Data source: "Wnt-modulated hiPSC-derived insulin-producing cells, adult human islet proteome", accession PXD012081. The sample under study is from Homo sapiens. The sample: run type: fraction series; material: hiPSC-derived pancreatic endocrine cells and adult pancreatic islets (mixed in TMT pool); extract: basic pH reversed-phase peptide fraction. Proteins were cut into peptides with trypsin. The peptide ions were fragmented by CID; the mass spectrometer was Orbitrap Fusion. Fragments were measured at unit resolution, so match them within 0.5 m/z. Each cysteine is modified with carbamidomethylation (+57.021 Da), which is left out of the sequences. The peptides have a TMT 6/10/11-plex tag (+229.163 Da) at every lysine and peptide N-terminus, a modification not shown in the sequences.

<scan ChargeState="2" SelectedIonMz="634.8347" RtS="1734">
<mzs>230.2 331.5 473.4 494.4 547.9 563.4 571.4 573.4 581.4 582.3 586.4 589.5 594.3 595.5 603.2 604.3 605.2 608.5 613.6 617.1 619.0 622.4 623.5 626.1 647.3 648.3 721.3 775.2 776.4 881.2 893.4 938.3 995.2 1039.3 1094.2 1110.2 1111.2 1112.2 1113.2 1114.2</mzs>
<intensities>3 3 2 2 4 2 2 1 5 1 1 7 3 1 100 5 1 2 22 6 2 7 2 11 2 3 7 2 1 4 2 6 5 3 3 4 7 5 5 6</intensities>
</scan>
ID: TYQVCNVR
Conf.: 99%
Modified residues: only the fixed ones; Chemical formula: C51[13C]4H90N15[15N]O16S; Calculated monoisotopic mass: 1267.6546 Da; Bond coverage: 7 of 7; Taxon: Homo sapiens
Annotation:
- y5, 647.3
- y6, 775.2
- y7, 938.3
- b2, 494.4
- b3, 622.4
- b4, 721.3
- b5, 881.2
- b6, 995.2
- b7, 1094.2
- a3, 594.3
- b3 13C, 623.5
- y6 13C, 776.4